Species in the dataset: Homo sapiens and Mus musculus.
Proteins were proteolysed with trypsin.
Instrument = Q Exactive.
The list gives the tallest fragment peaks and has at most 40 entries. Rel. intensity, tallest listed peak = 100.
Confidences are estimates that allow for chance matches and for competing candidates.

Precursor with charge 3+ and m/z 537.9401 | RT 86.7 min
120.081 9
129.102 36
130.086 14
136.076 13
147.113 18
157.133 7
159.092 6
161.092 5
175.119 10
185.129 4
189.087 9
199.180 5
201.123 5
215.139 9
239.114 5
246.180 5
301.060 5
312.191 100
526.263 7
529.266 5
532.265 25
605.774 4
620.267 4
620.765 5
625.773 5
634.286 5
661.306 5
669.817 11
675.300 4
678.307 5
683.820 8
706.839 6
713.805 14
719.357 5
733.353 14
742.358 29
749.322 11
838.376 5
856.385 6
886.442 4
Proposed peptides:
  KAEVNTIPGFDGVVK with a calcium ion in place of two protons (+37.947 Da); the site is not settled (90%)
Protein's organism: Homo sapiens | Measured neutral mass: 1610.798 Da
Identified fragments: 120.081 imm F; 129.102 y1-H2O; 130.086 y1-NH3; 147.113 y1; 246.180 y2; 312.191 internal TIP; 532.265 p-NH3+++; 605.774 b11++; 625.773 b12-NH3++; 634.286 b12++; 675.300 b13-NH3++; 683.820 b13++; 706.839 y13++; 733.353 b14++; 742.358 y14++; 838.376 y8-H2O; 856.385 y8